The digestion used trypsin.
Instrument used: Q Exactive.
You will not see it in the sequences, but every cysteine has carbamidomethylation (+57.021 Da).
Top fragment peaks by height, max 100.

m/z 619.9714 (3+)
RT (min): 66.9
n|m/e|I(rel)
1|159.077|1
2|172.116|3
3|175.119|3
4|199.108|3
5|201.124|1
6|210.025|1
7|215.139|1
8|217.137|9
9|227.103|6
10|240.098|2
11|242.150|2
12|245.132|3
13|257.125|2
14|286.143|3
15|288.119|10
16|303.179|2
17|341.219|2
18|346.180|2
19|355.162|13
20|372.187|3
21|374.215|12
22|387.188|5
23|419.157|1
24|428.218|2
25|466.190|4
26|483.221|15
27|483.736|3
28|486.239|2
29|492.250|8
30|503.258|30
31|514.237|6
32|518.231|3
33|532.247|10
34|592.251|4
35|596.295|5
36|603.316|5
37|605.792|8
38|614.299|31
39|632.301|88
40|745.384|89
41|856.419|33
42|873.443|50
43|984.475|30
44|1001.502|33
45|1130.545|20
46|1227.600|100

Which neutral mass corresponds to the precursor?
Applying (m/z − 1.00728) × 3 yields 1856.892 Da.

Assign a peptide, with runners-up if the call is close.
MLTGEVPEQQLEEAQR 0.99

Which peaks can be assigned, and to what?
  175.119 y_1 +R
  303.179 y_2 +Q
  374.215 y_3 +A
  503.258 y_4 +E
  632.301 y_5 +E
  745.384 y_6 +L
  873.443 y_7 +Q
  1001.502 y_8 +Q
  1130.545 y_9 +E
  1227.600 y_10 +P
  614.299 y_10++
  245.132 b_2 +ML
  346.180 b_3 +T
  532.247 b_5 +GE
  856.419 y_7-NH3
  428.218 y_7-H2O++
  984.475 y_8-NH3
  492.250 y_8-H2O++
  605.792 y_10-NH3++
  514.237 b_5-H2O
  217.137 a_2
  159.077 TG internal
  199.108 PE-CO internal
  215.139 LT internal
  227.103 PE internal
  242.150 QL internal
  257.125 QQ internal
  288.119 TGE internal
  355.162 PEQ internal
  387.188 TGEV internal
  483.221 PEQQ internal